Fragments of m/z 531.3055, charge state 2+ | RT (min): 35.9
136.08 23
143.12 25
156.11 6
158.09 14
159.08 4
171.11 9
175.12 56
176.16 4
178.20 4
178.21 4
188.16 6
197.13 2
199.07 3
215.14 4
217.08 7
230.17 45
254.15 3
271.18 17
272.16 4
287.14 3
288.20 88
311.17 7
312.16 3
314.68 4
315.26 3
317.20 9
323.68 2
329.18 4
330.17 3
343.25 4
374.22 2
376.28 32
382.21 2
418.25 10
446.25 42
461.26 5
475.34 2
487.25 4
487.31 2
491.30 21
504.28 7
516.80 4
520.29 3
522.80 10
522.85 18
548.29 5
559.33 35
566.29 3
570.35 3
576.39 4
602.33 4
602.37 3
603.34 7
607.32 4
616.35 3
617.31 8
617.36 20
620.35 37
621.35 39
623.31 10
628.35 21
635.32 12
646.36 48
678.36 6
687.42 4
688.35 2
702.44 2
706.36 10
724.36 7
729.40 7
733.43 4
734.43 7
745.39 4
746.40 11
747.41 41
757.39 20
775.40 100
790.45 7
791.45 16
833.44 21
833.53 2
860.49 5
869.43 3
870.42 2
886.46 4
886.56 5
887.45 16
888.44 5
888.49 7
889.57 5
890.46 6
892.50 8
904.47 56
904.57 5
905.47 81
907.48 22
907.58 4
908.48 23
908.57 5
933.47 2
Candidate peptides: {"GITGIEDK[TMT6plex]": "85%", "something else": "15%"}
Mods: a TMT 6/10/11-plex tag on K8
Chemical formula: C43[13C]4H81N10[15N]O16
Monoisotopic mass: 1060.5967 Da
Precursor mass error: -0.3 ppm
Share of listed intensity explained: 15%
Bond coverage: 6 of 7
Species: Mus musculus
Neutral mass: 1060.596 Da
Assignments: a2+ at 143.12, b2+ at 171.11, whole tag at 230.17, b3-H2O+ at 254.15, b3+ at 272.16, b4-H2O+ at 311.17, b4+ at 329.18, y1+ at 376.28, y2+ at 491.30, y3-H2O+ at 602.33, y3+ at 620.35, y4+ at 733.43, y5+ at 790.45

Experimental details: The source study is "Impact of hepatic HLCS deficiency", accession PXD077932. Taxon: Mus musculus. Experimental condition: run type: fraction series; material: liver; genotype: Hlcs floxed; time: 24 h fasted; tmt mix: eGFP-injected control and iCre-injected Hlcs liver knockout; fraction: 10. The digesting enzyme was trypsin. The spectra come from Orbitrap Fusion Lumos, and fragmentation was by HCD.